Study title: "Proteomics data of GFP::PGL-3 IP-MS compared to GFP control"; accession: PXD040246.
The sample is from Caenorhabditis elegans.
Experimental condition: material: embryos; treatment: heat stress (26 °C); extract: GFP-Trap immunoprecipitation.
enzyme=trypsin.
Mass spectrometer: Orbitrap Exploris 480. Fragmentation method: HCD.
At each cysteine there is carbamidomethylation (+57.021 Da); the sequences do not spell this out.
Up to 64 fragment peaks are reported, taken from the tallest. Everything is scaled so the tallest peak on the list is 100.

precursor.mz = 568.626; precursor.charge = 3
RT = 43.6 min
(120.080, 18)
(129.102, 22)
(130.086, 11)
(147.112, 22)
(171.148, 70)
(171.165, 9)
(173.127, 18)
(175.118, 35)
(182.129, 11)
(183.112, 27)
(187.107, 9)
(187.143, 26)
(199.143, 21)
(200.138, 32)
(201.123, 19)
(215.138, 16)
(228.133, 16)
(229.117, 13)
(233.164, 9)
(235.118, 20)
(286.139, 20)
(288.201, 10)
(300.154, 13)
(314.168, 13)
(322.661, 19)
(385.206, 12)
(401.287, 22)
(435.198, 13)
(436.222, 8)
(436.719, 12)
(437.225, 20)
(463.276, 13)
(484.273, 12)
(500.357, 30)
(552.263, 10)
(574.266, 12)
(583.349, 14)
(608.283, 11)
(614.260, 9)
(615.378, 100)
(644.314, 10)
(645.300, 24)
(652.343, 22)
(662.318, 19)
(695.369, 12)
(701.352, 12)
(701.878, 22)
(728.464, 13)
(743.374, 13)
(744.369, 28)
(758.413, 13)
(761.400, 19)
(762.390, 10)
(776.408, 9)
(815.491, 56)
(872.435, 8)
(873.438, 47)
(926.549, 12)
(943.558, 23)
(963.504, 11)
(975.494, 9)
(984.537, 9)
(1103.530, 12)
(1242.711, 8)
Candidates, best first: {"VVDLGVM[+15.9949]TPCENIIK": "99%"}
Formula: C73H126N18O24S2; Matched intensity: 30%; Bonds covered: 7 of 14; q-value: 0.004; Species: Caenorhabditis elegans; Precursor neutral mass: 1702.856 Da; Residues whose order the peaks leave open: L4-G5, M7-T8, P9-N12
Peak assignments: y1-H2O (129.102), y1-NH3 (130.086), y1 (147.112), a2 (171.148), y3^2+ (187.143), b2 (199.143), internal DLG (286.139), b3 (314.168), internal VDLG (385.206), y7^2+ (437.225), b5 (484.273), y9-H2O^2+ (552.263), b6 (583.349), internal PCENI (614.260), y13-H2O^2+ (744.369), y7 (873.438), y9-H2O (1103.530)